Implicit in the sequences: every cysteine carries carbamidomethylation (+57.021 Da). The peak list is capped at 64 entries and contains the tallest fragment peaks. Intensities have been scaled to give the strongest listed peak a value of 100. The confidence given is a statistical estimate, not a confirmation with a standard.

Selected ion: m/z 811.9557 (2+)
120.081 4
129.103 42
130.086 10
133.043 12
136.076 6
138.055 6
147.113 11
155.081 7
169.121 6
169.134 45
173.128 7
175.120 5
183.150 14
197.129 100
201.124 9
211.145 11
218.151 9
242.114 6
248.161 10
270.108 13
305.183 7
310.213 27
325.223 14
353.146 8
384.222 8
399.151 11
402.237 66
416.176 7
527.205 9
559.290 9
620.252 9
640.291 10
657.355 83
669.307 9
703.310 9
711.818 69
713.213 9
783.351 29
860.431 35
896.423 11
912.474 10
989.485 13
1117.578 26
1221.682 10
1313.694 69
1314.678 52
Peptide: VPIPVKESIEEPSAK (99%)
Modifications: none | Elemental formula: C73H123N17O24 | Matched intensity: 65% | Backbone bonds with an ion: 9 of 14 | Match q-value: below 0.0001 | Taxon: Mus musculus
Annotated peaks: y1-H2O 129.103, y1-NH3 130.086, y1 147.113, a2 169.134, internal-PI-CO 183.150, b2 197.129, y2-NH3 201.124, internal-PI 211.145, y2 218.151, y3 305.183, b3 310.213, internal-PVK 325.223, y4-H2O 384.222, y4 402.237, y10²⁺ 559.290, y12²⁺ 657.355, y8 860.431, y9 989.485, y10 1117.578, b11 1221.682, y12 1313.694

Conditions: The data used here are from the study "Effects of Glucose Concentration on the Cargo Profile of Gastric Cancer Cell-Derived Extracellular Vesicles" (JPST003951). Sample: Mus musculus. The protein sample was treated with trypsin for digestion. The data come from Q Exactive.